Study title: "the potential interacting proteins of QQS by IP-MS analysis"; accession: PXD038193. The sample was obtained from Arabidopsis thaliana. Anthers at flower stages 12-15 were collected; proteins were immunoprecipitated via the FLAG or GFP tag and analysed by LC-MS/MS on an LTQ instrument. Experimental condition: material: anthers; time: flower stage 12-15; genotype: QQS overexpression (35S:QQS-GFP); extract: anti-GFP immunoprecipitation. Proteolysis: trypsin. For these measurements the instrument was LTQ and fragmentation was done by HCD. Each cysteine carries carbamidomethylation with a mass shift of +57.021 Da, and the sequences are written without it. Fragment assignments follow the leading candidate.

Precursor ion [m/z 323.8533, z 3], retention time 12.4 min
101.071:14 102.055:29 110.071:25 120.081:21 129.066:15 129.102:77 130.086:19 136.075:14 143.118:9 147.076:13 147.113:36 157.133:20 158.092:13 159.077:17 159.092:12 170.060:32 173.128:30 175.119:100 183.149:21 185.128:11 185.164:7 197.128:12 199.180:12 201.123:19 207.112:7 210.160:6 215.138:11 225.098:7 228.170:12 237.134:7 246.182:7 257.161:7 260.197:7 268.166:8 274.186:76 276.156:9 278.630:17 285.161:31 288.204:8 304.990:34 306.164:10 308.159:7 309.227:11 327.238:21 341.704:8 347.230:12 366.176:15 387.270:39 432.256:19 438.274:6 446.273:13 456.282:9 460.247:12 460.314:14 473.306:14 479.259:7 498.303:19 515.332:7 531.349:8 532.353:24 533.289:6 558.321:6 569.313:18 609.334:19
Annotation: 175.119 = y(1) +R, 432.256 = y(4) +AVS, 569.313 = y(5) +H, 285.161 = y(5)²⁺, 341.704 = y(6)²⁺ +L, 201.123 = b(2) +SI, 609.334 = b(6), 158.092 = y(1)-NH3, 276.156 = y(5)-H2O²⁺, 173.128 = a(2), 110.071 = immonium H
What it could be:
1. SISLHAVSR, probability 98%
Calculated mass: 968.5403 Da; Specificity: one end was not made by the enzyme